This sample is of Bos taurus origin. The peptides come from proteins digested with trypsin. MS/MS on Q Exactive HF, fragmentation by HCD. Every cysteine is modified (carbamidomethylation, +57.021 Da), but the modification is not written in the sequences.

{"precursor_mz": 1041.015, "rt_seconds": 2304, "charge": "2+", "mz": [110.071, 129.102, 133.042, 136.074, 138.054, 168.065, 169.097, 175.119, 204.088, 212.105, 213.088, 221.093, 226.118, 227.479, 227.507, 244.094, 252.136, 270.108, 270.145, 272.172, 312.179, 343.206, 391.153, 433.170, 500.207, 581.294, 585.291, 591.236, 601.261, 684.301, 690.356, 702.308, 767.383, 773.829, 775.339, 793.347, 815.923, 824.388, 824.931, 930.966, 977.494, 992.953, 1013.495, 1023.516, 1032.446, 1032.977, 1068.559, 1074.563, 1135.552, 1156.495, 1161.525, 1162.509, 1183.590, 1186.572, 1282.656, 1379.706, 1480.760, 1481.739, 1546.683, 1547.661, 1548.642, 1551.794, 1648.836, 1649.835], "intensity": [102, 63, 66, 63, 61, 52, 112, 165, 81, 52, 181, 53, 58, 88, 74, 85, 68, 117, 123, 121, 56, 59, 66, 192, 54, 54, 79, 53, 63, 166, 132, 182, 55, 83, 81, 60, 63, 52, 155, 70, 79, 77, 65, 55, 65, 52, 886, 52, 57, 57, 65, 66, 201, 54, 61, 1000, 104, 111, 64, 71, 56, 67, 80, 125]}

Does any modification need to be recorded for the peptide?
Negative.

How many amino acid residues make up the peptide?
Its length is 19 residues.

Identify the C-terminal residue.
Arginine (R).

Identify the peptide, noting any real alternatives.
YGPDPATPVDPTTAIHLCR (confidence 99%)

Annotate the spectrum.
110.071,immonium H
133.042,immonium C(cam)
136.074,immonium Y
169.097,PA internal
175.119,y1
213.088,PD internal
221.093,b2
252.136,PAT-H2O internal
270.108,GPD internal
270.145,PAT internal
433.170,b4
581.294,PATPVD internal
585.291,y4
601.261,b6
684.301,b7-H2O
690.356,y12++
702.308,b7
815.923,y15-H2O++
824.931,y15++
930.966,y17++
1068.559,y9
1183.590,y10
1282.656,y11
1379.706,y12
1480.760,y13
1551.794,y14
1648.836,y15
1649.835,y15 iso1